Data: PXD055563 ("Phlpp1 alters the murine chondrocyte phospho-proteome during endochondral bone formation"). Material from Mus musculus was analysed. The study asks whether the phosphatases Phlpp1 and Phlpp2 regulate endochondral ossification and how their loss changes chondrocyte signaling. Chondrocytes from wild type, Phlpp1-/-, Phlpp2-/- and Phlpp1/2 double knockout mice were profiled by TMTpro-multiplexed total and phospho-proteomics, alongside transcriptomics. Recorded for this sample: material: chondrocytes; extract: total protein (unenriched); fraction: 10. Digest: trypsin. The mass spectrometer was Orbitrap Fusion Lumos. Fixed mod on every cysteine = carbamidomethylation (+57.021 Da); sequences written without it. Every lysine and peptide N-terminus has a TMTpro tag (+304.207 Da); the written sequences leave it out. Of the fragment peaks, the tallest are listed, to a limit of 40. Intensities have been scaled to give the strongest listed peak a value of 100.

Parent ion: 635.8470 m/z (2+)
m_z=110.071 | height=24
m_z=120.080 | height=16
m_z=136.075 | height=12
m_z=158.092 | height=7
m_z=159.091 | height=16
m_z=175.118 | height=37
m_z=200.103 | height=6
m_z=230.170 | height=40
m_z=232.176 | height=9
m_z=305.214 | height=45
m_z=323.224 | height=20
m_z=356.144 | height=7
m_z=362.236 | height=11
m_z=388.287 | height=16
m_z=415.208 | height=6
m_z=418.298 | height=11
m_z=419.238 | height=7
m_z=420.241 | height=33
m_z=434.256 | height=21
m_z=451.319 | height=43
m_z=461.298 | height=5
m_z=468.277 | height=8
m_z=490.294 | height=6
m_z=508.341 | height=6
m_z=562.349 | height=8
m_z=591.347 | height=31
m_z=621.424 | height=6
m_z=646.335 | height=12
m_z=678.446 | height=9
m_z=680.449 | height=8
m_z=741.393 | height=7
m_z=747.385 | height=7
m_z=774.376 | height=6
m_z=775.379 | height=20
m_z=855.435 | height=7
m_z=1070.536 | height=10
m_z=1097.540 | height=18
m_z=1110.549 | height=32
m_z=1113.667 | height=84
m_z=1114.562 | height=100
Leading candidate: NATFTWAR, strong, 90%
Modified residues: only the fixed ones; Chemical formula: C52[13C]7H88N14[15N]2O15; Error: +0.3 ppm; Explained intensity: 21%; Bond coverage: 3 of 7; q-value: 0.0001; Source protein: Multidrug resistance-associated protein 1 (Abcc1, O35379); Taxon: Mus musculus; Observed mass: 1269.679 Da
Peak assignments: imm(F) 120.080, y1-NH3 158.092, imm(W) 159.091, y1 175.118, intact tag 305.214, y3-NH3 415.208, b2 490.294, b3 591.347